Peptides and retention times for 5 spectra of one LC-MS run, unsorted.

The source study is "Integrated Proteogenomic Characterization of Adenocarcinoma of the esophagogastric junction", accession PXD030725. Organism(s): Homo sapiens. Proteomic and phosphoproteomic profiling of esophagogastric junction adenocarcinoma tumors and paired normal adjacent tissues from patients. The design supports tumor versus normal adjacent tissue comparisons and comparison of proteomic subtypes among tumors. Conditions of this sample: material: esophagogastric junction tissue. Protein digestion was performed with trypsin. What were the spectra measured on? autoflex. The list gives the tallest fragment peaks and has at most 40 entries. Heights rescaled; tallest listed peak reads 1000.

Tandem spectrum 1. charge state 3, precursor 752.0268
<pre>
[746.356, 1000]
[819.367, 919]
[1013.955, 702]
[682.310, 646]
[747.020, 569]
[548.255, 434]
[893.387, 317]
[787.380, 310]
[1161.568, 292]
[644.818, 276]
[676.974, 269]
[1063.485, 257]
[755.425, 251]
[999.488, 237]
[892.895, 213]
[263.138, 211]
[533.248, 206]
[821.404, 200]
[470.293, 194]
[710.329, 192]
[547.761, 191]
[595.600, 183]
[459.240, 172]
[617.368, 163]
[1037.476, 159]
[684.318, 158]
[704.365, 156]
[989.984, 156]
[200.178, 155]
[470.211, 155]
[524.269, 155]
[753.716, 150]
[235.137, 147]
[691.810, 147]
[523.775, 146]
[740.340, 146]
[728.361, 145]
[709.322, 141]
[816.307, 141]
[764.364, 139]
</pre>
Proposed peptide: KVELFHYQDGAFHTEYNR (confidence 0.99)
Fragment matches: parent-NH3(3+) = 746.356; y6 = 819.367; y16(2+) = 1013.955; y5 = 682.310; b11(2+) = 644.818; y17(2+) = 1063.485; y14(2+) = 892.895; b4 = 470.293; y9(2+) = 547.761; b7(2+) = 459.240; b5 = 617.368; y8 = 1037.476; a2 = 200.178; y17(3+) = 709.322
RT (min): 36.7

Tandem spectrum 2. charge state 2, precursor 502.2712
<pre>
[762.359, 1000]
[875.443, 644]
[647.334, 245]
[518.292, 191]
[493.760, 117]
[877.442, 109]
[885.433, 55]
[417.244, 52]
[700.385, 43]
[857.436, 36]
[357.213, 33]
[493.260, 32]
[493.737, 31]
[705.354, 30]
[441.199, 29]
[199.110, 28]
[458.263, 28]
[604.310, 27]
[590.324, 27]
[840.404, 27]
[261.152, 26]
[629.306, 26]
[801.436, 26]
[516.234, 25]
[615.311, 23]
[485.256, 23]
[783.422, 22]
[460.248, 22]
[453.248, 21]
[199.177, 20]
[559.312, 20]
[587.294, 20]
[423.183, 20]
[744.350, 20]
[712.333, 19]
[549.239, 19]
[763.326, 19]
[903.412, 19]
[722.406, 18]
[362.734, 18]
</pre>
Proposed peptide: KIDETLER (confidence 0.99)
Fragment matches: y6 = 762.359; y7 = 875.443; y5 = 647.334; y4 = 518.292; parent-NH3(2+) = 493.760; y3 = 417.244; b6 = 700.385; y7-H2O = 857.436; b3 = 357.213; y6-H2O = 744.350
RT (min): 11.0

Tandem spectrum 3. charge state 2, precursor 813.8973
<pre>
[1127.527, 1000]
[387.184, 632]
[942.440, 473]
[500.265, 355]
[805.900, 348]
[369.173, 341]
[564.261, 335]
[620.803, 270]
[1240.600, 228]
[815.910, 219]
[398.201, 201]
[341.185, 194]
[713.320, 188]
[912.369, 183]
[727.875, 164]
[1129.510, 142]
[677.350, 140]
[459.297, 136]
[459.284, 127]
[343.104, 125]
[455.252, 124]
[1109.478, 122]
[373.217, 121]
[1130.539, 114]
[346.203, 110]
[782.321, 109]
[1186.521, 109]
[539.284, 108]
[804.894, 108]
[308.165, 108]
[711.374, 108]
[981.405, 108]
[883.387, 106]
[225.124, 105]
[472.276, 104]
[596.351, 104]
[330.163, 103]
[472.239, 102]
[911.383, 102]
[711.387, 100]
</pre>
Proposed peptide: GDTLIGQC[Carbamidomethyl]ADHLQAK (confidence 0.99)
Fragment matches: y10 = 1127.527; b4 = 387.184; y8 = 942.440; b5 = 500.265; b4-H2O = 369.173; y10(2+) = 564.261; y11(2+) = 620.803; y11 = 1240.600; y13(2+) = 727.875; y12(2+) = 677.350; y4 = 459.297; y3 = 346.203; b6-H2O = 539.284; parent-H2O(2+) = 804.894; y6 = 711.374; a5 = 472.276; y5 = 596.351; DTL internal = 330.163
RT (min): 27.8

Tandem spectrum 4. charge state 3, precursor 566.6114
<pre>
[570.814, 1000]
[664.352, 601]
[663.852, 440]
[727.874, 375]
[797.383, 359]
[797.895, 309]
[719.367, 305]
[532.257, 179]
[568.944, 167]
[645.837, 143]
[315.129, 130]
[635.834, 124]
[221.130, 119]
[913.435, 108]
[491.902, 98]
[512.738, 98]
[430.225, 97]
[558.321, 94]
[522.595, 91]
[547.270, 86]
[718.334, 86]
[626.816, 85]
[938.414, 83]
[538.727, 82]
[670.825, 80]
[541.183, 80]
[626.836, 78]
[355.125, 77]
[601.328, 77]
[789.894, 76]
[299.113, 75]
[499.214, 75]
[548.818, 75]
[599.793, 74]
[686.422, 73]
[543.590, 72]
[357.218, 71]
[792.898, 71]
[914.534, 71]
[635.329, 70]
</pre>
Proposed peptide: NEQGEPEDLKKPEGK (confidence 0.99)
Fragment matches: y10(2+) = 570.814; y12(2+)+i = 664.352; y12(2+) = 663.852; y13(2+) = 727.874; y13-NH3(2+) = 719.367; EQG internal = 315.129; y4 = 430.225; y5 = 558.321; y11-NH3(2+) = 626.816; b5-NH3 = 541.183; b3-NH3 = 355.125; y6 = 686.422; y8 = 914.534; y11(2+) = 635.329
RT (min): 7.9

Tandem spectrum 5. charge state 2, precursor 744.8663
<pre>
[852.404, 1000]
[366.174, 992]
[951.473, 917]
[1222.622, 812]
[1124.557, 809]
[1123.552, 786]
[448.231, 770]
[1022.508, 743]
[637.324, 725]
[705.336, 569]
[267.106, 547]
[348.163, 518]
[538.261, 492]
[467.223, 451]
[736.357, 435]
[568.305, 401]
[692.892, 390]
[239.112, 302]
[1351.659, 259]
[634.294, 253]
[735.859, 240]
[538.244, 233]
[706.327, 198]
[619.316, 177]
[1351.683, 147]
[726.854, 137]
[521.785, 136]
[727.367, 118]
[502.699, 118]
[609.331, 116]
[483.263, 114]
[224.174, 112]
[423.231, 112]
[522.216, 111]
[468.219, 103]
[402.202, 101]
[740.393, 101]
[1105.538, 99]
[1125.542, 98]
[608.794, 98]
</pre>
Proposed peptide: HEVTAVFAADAMAR (confidence 0.99)
Fragment matches: y8 = 852.404; b3 = 366.174; y9 = 951.473; y12 = 1222.622; y11+i = 1124.557; y11 = 1123.552; y4 = 448.231; y10 = 1022.508; b6 = 637.324; y7 = 705.336; b2 = 267.106; b3-H2O = 348.163; b5 = 538.261; b4 = 467.223; parent-NH3(2+) = 736.357; a2 = 239.112; y13 = 1351.659; y6 = 634.294; parent-H2O(2+) = 735.859; b6-H2O = 619.316; a6 = 609.331; y11-H2O = 1105.538
RT (min): 39.5